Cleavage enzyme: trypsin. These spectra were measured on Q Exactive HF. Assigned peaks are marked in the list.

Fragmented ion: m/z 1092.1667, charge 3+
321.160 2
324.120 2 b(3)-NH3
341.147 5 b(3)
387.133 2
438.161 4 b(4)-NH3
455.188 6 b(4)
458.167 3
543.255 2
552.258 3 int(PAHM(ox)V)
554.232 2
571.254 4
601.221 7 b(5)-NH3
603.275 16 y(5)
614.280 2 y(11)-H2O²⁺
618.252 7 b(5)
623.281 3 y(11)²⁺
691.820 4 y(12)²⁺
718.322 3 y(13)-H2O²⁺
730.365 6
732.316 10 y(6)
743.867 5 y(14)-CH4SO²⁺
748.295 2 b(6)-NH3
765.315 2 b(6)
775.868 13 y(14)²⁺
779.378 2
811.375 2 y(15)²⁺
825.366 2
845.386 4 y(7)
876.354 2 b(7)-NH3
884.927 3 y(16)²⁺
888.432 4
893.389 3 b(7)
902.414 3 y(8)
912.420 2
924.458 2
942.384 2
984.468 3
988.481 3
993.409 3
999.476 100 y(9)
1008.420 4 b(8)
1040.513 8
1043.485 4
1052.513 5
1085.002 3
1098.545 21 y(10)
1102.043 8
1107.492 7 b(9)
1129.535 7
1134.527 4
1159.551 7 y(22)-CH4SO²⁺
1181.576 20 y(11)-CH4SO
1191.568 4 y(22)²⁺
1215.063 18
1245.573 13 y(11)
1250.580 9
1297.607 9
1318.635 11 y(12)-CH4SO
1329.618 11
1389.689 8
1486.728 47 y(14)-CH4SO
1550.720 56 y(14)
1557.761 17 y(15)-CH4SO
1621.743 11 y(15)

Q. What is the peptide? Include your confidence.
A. NPENYFQDVEQAAFAPAHM(ox)VPGIEPSEDR
Probability: 99%

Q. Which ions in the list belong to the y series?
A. y5, y6, y7, y8, y9, y10, y11, y12, y14, y15, y16 and y22.